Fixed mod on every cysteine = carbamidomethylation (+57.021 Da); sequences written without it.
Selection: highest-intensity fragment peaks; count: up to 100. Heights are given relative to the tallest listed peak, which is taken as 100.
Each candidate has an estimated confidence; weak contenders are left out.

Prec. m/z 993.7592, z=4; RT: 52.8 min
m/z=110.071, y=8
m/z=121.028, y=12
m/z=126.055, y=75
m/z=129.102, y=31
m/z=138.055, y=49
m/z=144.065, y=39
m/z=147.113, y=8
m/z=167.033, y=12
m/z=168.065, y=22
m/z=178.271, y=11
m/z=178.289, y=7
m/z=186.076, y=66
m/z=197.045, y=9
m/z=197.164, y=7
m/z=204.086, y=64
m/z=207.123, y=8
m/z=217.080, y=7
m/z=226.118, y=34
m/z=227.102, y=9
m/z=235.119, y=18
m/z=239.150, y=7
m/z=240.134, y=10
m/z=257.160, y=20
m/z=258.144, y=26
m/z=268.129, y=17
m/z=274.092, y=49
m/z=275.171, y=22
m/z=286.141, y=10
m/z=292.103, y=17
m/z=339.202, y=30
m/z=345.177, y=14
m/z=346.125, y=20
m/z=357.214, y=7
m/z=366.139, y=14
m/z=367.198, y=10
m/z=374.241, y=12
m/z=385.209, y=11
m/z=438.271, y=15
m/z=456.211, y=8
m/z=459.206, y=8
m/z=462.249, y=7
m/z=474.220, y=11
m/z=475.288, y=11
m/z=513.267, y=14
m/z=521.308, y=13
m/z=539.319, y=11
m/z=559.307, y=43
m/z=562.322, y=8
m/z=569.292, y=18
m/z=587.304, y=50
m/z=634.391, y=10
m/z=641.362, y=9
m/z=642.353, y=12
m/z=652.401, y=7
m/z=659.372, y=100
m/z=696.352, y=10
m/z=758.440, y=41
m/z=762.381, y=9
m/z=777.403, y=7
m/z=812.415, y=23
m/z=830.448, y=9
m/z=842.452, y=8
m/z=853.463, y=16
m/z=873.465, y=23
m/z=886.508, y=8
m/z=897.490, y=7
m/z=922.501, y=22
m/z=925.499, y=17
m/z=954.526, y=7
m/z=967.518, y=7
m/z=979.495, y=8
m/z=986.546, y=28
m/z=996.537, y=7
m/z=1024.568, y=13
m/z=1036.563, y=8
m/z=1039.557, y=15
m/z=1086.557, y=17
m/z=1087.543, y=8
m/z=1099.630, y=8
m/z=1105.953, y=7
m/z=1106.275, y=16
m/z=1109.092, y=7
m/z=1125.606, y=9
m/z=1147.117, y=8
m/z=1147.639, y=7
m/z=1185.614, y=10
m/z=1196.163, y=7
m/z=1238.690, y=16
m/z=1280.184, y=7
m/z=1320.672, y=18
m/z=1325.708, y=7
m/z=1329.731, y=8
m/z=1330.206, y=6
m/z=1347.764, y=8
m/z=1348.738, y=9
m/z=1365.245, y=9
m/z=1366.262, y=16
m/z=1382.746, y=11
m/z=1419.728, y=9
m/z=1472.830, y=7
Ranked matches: {"KTDELPQLVTLPHPNLHGPEILDVPSTVQK with O-linked sugar of composition HexNAc1Hex1NeuAc1 (+656.228 Da); the site is not settled": "90%"}
Observed mass: 3971.008 Da
Peak annotations: immonium H 110.07 | y1-H2O 129.10 | HexNAc fragment 138.06 | HexNAc fragment 144.07 | y1 147.11 | HexNAc-2H2O 168.07 | HexNAc-H2O 186.08 | HexNAc 204.09 | PH-CO internal 207.12 | TD internal 217.08 | PQ internal 226.12 | PE internal 227.10 | PH internal 235.12 | y2-H2O 257.16 | y2-NH3 258.14 | PST-H2O internal 268.13 | NeuAc-H2O 274.09 | y2 275.17 | PST internal 286.14 | NeuAc 292.10 | LPQ internal 339.20 | b3 345.18 | TDE internal 346.13 | y3-NH3 357.21 | HexHexNAc 366.14 | y3 374.24 | VPST internal 385.21 | PQLV internal 438.27 | b4-H2O 456.21 | TDEL internal 459.21 | HPNL internal 462.25 | b4 474.22 | y4 475.29 | PSTVQ internal 513.27 | PQLVT internal 539.32 | a5 559.31 | y5 562.32 | b5-H2O 569.29 | b5 587.30 | y6-H2O 641.36 | y6-NH3 642.35 | PQLVTL internal 652.40 | y6 659.37 | y7 758.44 | b7 812.42 | b15²⁺ 842.45 | b23³⁺ 853.46 | y8 873.47 | y17²⁺ 922.50 | b8 925.50 | b17²⁺ 967.52 | y9 986.55 | b9 1024.57 | y19²⁺ 1039.56 | y10 1099.63 | Y0³⁺ 1105.95 | b20²⁺ 1109.09 | b10 1125.61 | y22²⁺ 1196.16 | b11 1238.69 | y12 1325.71 | y25²⁺ 1365.25 | y13 1382.75 | b13 1472.83

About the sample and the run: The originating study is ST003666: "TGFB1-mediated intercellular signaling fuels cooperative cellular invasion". This one is from Homo sapiens. Proteins were digested with trypsin. Run on Thermo Orbitrap Fusion Lumos Tribrid, fragmented with HCD.